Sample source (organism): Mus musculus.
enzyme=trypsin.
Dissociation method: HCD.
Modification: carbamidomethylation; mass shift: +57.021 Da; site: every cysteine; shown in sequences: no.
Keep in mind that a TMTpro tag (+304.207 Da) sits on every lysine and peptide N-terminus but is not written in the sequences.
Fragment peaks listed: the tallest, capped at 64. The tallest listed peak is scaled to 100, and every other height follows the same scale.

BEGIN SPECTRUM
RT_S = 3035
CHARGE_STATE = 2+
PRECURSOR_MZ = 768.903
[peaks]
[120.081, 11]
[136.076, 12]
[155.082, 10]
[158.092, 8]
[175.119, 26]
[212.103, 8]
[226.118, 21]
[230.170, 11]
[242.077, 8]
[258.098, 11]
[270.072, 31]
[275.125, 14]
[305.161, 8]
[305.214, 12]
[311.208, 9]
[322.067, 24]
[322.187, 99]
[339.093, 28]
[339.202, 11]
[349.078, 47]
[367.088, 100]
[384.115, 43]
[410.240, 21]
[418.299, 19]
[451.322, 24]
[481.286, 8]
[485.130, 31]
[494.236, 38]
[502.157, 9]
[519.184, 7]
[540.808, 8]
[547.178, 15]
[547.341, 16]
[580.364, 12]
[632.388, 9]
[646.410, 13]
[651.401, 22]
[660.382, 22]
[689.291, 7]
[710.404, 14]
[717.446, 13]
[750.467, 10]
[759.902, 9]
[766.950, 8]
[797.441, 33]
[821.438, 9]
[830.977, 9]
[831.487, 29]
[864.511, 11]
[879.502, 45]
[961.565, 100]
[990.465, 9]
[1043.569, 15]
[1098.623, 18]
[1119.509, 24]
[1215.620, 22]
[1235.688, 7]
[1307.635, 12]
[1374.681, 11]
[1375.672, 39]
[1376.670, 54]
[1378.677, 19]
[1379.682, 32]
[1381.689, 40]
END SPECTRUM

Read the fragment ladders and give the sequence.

The precursor sits at m/z 768.903 with charge 2+, so the neutral mass is 1535.791 Da.

The y-ion series, read from the C-terminus, with a start of 19.018 (water plus a proton):
y1 175.119: +156.101 = R
y2 322.187: +147.068 = F
y4 494.236: +172.049 = a gap that may be D + G (this step gives no order)
y(n) 990.465: +496.229 = an unread stretch
y(n) 1119.509: +129.044 = E
From the final y ion to the whole peptide (MH+): 417.29 = L/I with the terminal +304.21

b-ion series, N-terminus onward, starting at 1.007 (a proton):
b1 418.299: +417.292 = L/I with the terminal +304.21
b2 547.341: +129.042 = E
b3 646.410: +99.069 = V
b4 717.446: +71.036 = A
b5 831.487: +114.041 = N
b7 1043.569: +212.082 = a gap that may be D + P (this step gives no order)
b9 1215.620: +172.051 = a gap that may be D + G (this step gives no order)
Remaining mass between the last b ion and MH+ - H2O: 303.17 = a gap that may be F + R (this step gives no order)

These steps get as far as LEVAN[gap 212.082][gap 172.051]FR, leaving the gaps open. Read L as L or I.

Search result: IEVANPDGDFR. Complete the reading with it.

The gap of 212.082 is PD, calculated 212.080.
The gap of 172.051 is GD, calculated 172.048.
Whole peptide: calculated 1535.790 Da, measured 1535.791.

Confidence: 99%
Fragment annotation: {"175.119": "y1 +R", "322.187": "y2 +F", "494.236": "y4 +GD", "990.465": "y9", "1119.509": "y10 +E", "418.299": "b1 +I", "547.341": "b2 +E", "646.410": "b3 +V", "717.446": "b4 +A", "831.487": "b5 +N", "1043.569": "b7 +PD", "1215.620": "b9 +GD", "158.092": "y1-NH3", "305.161": "y2-NH3", "689.291": "y6-NH3", "759.902": "prec-H2O²⁺", "120.081": "immonium F", "305.214": "whole tag"}